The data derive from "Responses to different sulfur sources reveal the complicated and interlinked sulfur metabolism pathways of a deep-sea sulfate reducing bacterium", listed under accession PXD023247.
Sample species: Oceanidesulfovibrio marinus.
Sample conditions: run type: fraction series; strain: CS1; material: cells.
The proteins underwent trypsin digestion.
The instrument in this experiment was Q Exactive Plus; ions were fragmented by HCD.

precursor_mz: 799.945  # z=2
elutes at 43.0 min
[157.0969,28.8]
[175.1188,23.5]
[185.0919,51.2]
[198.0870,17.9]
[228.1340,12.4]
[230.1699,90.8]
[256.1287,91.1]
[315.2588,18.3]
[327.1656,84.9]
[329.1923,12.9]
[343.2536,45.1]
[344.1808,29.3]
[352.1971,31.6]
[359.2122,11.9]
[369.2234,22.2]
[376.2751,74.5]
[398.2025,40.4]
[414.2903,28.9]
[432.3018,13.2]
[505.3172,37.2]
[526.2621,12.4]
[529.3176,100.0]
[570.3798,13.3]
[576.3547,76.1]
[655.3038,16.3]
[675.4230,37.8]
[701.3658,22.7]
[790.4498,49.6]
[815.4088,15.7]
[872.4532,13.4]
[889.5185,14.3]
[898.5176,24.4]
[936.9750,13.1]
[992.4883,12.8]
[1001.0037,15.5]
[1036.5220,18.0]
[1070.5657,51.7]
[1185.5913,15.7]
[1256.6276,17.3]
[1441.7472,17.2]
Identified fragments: 175.1188 is y(1) +R, 369.2234 is y(3) +PP, 898.5176 is y(8), 1070.5657 is y(10) +GD, 1185.5913 is y(11) +N(+0.98), 1256.6276 is y(12) +A, 343.2536 is b(1) +(+229.16)-L, 414.2903 is b(2) +A, 529.3176 is b(3) +N(+0.98), 701.3658 is b(5) +GD, 352.1971 is y(3)-17, 315.2588 is a(1), 230.1699 is tag ion
Leading candidate: (+229.16)-LAN(+0.98)GDLSVVMPPR
Match confidence: firm, 99%
Close rivals: none found
Formula: C67[13C]4H120N17[15N]O21S | Theoretical neutral mass: 1597.8701 Da | Intensity explained: 37% | Bonds covered: 6 of 12 | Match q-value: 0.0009 | Precursor neutral mass: 1597.875 Da | Order not shown by the fragments: G4-D5, L6-M10